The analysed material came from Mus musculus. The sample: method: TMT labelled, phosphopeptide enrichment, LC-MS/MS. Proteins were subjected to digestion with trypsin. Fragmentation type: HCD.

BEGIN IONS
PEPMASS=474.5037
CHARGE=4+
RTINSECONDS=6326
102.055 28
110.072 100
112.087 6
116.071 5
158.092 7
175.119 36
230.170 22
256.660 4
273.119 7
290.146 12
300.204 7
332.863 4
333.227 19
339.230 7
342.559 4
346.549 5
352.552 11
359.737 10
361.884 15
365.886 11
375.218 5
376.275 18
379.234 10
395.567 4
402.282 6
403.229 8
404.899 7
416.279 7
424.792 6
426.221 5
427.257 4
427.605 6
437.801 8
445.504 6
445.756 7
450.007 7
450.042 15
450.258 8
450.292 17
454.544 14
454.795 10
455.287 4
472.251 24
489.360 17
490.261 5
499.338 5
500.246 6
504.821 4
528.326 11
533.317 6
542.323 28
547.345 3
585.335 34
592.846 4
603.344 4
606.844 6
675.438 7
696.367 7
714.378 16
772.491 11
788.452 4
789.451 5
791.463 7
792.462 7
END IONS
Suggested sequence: (tmt)-MK(tmt)LDHELS(ph)LDR, probability 99%
Error: +3.6 ppm; Share of listed intensity explained: 55%; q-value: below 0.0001; Organism: Mus musculus
Peak identities:
  110.072 imm(H)
  175.119 y1
  585.335 y5-H3PO4
  542.323 b5(2+)
  102.055 imm(E)
  472.251 y4-H3PO4
  230.170 intact tag
  714.378 y6-H3PO4
  361.884 b5(3+)
  290.146 y2
  359.737 b2(2+)
  403.229 y3
  450.258 precursor-H3PO4(4+) M+1
  450.007 precursor-H3PO4(4+)
  416.279 b3(2+)
  404.899 b6(3+)
  273.119 y2-NH3
  158.092 y1-NH3
  606.844 b6(2+)
  533.317 b5-H2O(2+)
  112.087 imm(R-NH3)
  426.221 y7-H3PO4(2+)